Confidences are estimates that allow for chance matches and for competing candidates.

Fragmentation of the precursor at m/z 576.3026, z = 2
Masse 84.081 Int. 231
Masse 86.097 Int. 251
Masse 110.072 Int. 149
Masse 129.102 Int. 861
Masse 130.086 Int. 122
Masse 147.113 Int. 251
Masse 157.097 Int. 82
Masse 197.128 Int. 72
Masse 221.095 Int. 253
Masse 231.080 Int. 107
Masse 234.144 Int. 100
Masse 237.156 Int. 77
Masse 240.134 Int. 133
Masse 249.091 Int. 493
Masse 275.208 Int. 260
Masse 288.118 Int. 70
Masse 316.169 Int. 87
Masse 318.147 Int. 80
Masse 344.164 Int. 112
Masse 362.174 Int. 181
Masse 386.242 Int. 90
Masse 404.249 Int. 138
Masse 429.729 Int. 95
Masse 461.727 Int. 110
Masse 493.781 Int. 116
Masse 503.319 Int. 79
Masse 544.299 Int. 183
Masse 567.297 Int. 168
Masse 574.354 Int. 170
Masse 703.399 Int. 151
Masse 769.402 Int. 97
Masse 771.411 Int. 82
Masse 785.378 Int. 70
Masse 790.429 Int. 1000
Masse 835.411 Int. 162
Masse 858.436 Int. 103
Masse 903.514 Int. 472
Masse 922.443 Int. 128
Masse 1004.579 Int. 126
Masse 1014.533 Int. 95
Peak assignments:
y7	790.429
y1-18	129.102
b2	249.091
y8	903.514
y2	275.208
a2	221.095
imm(L/I)	86.097
y1	147.113
imm(K-17)	84.081
prec-64^2	544.299
b3	362.174
y5	574.354
prec-18^2	567.297
y6	703.399
y3	404.249
y1-17	130.086
y9-18^2	493.781
b3-18	344.164
b2-18	231.080
y3-18	386.242
y4	503.319
int. SEA	288.118
Possible identities:
- M[Oxidation]TISEAVEKK, 99%
Mods: oxidation on M1; Molecular formula: C48H86N12O18S; Calculated monoisotopic mass: 1150.5904 Da; Mass error: +0.2 ppm; Matched intensity: 76%; Measured neutral mass: 1150.591 Da

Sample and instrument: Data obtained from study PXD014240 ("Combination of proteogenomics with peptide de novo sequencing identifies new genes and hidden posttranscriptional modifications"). In terms of species, the sample is from Sordaria macrospora. Proteolytic enzyme: trypsin.